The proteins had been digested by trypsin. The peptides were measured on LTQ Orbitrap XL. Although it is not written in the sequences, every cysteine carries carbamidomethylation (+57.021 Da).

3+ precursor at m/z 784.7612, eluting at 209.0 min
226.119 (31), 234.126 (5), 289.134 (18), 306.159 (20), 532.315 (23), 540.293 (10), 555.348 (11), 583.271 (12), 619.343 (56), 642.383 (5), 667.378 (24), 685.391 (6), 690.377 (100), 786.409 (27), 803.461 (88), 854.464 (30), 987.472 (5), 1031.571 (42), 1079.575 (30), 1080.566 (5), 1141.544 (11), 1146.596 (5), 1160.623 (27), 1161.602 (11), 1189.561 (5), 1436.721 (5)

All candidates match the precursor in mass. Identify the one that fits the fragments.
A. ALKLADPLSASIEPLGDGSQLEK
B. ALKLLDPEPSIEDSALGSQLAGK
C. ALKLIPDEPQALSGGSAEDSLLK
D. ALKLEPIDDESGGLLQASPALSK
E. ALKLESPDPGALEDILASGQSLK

(E)
b and y ion matches: 0 for A, 0 for B, 0 for C, 1 for D and 12 for E.

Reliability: firm
Ion assignments: 226.119 (int(PGA)), 532.315 (y5), 540.293 (b11²⁺), 555.348 (b5), 583.271 (int(PGALED)), 619.343 (y6), 642.383 (b6), 690.377 (y7), 803.461 (y8), 854.464 (b8), 1031.571 (y10), 1079.575 (b11), 1160.623 (y11), 1436.721 (b14)